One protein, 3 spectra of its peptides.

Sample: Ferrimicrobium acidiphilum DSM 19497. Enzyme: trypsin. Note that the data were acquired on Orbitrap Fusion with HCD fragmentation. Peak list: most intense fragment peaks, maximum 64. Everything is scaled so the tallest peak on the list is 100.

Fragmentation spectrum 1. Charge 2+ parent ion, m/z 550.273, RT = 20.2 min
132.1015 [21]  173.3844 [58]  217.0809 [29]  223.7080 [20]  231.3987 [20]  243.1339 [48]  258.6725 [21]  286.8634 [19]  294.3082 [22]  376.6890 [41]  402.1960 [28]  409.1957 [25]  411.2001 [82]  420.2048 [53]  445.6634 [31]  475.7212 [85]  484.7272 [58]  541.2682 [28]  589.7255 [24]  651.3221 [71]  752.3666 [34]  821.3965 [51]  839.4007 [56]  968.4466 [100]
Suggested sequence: HRDLETSEL, high, 98%
Annotated peaks: 968.4466 -> b(8) | 475.7212 -> b(8)-H2O²⁺ | 411.2001 -> b(7)-H2O²⁺ | 651.3221 -> b(5) | 484.7272 -> b(8)²⁺ | 839.4007 -> b(7) | 420.2048 -> b(7)²⁺ | 821.3965 -> b(7)-H2O | 243.1339 -> y(2)-H2O | 376.6890 -> b(6)²⁺ | 752.3666 -> b(6) | 217.0809 -> internal SE | 541.2682 -> parent-H2O²⁺ | 409.1957 -> b(3) | 132.1015 -> y(1)

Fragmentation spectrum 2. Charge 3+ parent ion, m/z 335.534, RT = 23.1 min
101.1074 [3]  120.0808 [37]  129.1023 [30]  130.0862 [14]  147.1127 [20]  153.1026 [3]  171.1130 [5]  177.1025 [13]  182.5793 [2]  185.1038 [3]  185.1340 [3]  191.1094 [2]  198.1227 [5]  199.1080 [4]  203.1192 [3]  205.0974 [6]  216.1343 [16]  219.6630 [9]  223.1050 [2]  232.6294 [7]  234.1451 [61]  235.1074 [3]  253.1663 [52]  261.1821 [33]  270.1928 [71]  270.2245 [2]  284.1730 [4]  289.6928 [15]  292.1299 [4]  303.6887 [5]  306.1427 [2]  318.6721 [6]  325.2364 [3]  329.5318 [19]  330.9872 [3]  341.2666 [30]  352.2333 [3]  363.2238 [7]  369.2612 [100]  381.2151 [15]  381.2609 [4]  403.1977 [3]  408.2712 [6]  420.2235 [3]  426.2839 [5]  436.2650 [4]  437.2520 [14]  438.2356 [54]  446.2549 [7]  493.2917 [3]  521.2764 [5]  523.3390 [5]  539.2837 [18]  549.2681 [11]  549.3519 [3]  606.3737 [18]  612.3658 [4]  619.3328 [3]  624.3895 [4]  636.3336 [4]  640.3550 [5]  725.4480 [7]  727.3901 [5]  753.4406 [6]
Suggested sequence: IRVPTGFSK, high, 99%
Annotated peaks: 369.2612 -> b(3) | 270.1928 -> b(2) | 234.1451 -> y(2) | 438.2356 -> y(4) | 253.1663 -> b(2)-NH3 | 120.0808 -> imm F | 129.1023 -> y(1)-H2O | 341.2666 -> a(3) | 147.1127 -> y(1) | 329.5318 -> parent-H2O³⁺ | 539.2837 -> y(5) | 606.3737 -> b(6)-H2O | 216.1343 -> y(2)-H2O | 381.2151 -> y(3) | 130.0862 -> y(1)-NH3 | 437.2520 -> y(8)-H2O²⁺ | 177.1025 -> internal GF-CO | 446.2549 -> y(8)²⁺ | 753.4406 -> b(7)-H2O | 318.6721 -> y(6)²⁺ | 205.0974 -> internal GF | 521.2764 -> y(5)-H2O | 303.6887 -> b(6)-H2O²⁺ | 171.1130 -> internal PT-CO | 292.1299 -> internal GFS | 199.1080 -> internal PT | 624.3895 -> b(6) | 636.3336 -> y(6) | 185.1340 -> b(3)²⁺ | 403.1977 -> internal PTGF | 549.3519 -> b(5)-H2O | 420.2235 -> y(4)-H2O | 235.1074 -> internal FS | 101.1074 -> imm K | 352.2333 -> b(3)-NH3 | 306.1427 -> internal TGF | 191.1094 -> y(3)²⁺

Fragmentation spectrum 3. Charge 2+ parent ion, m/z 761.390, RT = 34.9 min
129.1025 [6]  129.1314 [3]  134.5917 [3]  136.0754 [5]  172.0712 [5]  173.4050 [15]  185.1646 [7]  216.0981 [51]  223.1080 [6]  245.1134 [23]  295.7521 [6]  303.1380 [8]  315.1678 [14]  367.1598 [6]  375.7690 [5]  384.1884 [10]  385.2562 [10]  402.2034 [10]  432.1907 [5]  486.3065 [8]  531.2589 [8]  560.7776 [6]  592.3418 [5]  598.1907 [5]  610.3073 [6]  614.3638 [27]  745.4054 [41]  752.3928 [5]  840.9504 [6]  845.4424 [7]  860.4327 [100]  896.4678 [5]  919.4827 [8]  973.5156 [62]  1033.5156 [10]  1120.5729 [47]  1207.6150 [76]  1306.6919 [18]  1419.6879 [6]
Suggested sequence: TNVSFIN[Deamidated]MGATPLR, high, 99%
Annotated peaks: 860.4327 -> y(8) | 1207.6150 -> y(11) | 973.5156 -> y(9) | 216.0981 -> b(2) | 1120.5729 -> y(10) | 745.4054 -> y(7) | 614.3638 -> y(6) | 1306.6919 -> y(12) | 315.1678 -> b(3) | 402.2034 -> b(4) | 384.1884 -> b(4)-H2O | 385.2562 -> y(3) | 531.2589 -> b(5)-H2O | 486.3065 -> y(4) | 752.3928 -> parent-H2O²⁺

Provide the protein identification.
Carbon monoxide dehydrogenase medium chain (cutM1, A0A0D8FX23).

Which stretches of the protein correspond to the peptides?
HRDLETSEL (77-85), IRVPTGFSK (169-177), TNVSFINMGATPLR (203-216).

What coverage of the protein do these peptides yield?
Coverage = 32/270 residues = 12%.